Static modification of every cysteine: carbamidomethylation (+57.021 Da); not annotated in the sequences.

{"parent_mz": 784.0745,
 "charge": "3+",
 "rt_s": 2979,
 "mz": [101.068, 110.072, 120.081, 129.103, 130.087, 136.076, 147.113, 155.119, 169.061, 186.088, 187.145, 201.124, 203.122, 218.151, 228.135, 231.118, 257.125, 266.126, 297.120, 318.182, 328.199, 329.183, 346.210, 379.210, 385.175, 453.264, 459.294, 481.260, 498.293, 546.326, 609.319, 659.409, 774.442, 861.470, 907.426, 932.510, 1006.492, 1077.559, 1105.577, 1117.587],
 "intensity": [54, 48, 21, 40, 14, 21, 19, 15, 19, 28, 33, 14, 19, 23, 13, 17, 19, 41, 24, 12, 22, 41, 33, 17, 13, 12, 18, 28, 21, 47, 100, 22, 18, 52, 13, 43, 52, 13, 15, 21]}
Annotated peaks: 147.113: y1, 218.151: y2, 346.210: y3, 459.294: y4, 546.326: y5, 659.409: y6, 774.442: y7, 861.470: y8, 932.510: y9, 1117.587: y11, 231.118: b2, 481.260: b4, 609.319: b5, 1006.492: b9, 1105.577: b10, 129.103: y1-H2O, 130.087: y1-NH3, 201.124: y2-NH3, 328.199: y3-H2O, 329.183: y3-NH3, 379.210: y7-NH3(2+), 203.122: a2, 453.264: a4, 186.088: int. QG, 228.135: int. VQ, 257.125: int. GQA, 266.126: int. HQ, 110.072: Imm-H
Call: VMIHQPWGGVQGQASDISIQAK (99%)
Modified residues: none
Molecular formula: C103H164N30O31S
Monoisotopic mass: 2349.1899 Da
Precursor neutral mass: 2349.202 Da

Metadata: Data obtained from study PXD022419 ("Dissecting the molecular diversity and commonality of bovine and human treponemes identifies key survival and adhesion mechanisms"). Recorded for this sample: material: cell pellet. Protease: trypsin. Instrument for these spectra: Q Exactive.